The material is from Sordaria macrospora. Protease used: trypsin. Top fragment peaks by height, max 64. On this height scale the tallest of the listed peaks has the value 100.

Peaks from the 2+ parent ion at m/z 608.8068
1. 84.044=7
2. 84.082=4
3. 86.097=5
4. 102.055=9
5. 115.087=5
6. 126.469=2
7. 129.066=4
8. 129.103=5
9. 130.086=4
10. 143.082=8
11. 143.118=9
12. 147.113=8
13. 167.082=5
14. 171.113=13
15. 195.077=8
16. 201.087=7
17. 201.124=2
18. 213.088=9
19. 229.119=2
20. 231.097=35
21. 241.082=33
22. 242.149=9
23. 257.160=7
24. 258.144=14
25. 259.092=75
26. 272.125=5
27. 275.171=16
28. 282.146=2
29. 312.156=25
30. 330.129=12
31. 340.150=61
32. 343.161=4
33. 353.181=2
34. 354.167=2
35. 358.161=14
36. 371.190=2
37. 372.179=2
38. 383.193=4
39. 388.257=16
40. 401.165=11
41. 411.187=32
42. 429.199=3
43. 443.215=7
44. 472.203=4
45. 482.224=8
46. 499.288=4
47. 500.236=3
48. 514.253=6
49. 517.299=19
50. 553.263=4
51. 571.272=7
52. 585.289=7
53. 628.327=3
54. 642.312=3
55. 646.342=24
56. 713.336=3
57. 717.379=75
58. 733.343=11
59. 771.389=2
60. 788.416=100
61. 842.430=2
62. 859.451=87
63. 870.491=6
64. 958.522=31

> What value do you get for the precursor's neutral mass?
1215.599 Da = 2 × (m/z − 1.00728).

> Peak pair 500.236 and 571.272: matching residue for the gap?
Between the peaks lies a gap of 71.036, matching alanine (A), for which the residue mass is 71.037.

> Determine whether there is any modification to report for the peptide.
No, nothing to report.

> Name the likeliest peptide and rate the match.
EEVAAAEELQK, confident, 99%

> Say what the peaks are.
84.04 = imm E-H2O | 84.08 = imm K-NH3 | 86.10 = imm L/I | 102.06 = a1 | 115.09 = int AA-CO | 129.10 = y1-H2O | 130.09 = y1-NH3 | 143.08 = int AA | 143.12 = int VA-CO | 147.11 = y1 | 171.11 = int VA | 201.09 = int AE | 201.12 = int EV-CO | 229.12 = int EV | 231.10 = a2 | 241.08 = b2-H2O | 242.15 = int LQ | 257.16 = y2-H2O | 258.14 = y2-NH3 | 259.09 = b2 | 272.13 = int AAE | 275.17 = y2 | 330.13 = int AEE | 340.15 = b3-H2O | 343.16 = int AAAE | 353.18 = int ELQ-H2O | 354.17 = int EEL-H2O | 358.16 = b3 | 371.19 = int ELQ | 372.18 = int EEL | 388.26 = y3 | 401.17 = int AAEE | 411.19 = b4-H2O | 429.20 = b4 | 443.22 = int AEEL | 482.22 = b5-H2O | 499.29 = y4-H2O | 500.24 = b5 | 517.30 = y4 | 553.26 = b6-H2O | 571.27 = b6 | 628.33 = y5-H2O | 646.34 = y5 | 717.38 = y6 | 771.39 = y7-NH3 | 788.42 = y7 | 842.43 = y8-NH3 | 859.45 = y8 | 958.52 = y9

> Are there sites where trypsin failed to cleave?
There are none.